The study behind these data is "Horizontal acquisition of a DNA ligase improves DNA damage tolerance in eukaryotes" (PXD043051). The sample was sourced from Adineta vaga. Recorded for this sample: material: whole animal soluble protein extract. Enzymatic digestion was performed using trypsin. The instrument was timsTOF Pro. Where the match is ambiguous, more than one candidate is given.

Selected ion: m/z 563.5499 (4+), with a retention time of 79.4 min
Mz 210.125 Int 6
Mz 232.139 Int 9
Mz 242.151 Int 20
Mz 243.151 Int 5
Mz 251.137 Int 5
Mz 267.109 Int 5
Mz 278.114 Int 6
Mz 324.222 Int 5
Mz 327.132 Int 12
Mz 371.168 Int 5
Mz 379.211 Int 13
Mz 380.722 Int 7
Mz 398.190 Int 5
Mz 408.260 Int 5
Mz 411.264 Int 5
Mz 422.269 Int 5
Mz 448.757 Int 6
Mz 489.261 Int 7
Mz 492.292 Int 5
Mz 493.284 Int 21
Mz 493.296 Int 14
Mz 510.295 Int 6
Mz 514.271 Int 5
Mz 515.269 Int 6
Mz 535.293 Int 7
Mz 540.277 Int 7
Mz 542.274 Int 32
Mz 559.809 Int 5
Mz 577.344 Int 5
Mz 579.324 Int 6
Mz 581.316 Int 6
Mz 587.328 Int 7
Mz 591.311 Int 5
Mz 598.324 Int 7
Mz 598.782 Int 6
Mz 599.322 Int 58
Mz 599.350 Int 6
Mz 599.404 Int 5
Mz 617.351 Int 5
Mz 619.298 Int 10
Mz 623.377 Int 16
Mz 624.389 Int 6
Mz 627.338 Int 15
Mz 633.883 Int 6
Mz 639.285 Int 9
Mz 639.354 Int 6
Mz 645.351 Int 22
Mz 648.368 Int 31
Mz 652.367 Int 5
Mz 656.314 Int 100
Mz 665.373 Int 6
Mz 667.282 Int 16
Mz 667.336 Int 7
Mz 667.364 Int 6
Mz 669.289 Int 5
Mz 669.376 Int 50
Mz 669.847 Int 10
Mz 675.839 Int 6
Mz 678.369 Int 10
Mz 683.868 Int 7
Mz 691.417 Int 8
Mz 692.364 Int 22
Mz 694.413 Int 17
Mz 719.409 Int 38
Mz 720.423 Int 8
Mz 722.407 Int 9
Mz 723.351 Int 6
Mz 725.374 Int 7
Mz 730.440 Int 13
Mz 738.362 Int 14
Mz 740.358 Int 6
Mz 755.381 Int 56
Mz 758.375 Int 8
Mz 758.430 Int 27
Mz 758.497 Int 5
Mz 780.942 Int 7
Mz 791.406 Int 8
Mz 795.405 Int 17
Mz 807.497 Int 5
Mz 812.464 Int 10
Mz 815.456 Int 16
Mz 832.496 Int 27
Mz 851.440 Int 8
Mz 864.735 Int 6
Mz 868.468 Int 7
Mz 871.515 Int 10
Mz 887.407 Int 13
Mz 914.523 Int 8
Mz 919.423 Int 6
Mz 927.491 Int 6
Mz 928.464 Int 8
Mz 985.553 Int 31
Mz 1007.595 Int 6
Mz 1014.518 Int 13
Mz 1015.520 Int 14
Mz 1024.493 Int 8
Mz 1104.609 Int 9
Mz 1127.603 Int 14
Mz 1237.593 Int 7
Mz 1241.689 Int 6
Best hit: AVVHTHLLNPDWLVNYFGR - 0.99
Chemical formula: C106H155N29O26
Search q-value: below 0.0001
Neutral mass: 2250.170 Da
Order taken from the database: A1-H6, P10-D11, G18-R19
Annotated peaks:
  232.139 y2+
  379.211 y3+
  542.274 y4+
  656.314 y5+
  755.381 y6+
  868.468 y7+
  645.351 b6+
  758.430 b7+
  871.515 b8+
  985.553 b9+
  493.284 b9++
  599.322 b11++
  692.364 b12++
  639.285 y5-NH3+
  738.362 y6-NH3+
  851.440 y7-NH3+
  795.405 y13-NH3++
  627.338 b6-H2O+
  928.464 b16-NH3++
  617.351 a6+
  730.440 a7+
  327.132 internal-NPD
  489.261 internal-HTHL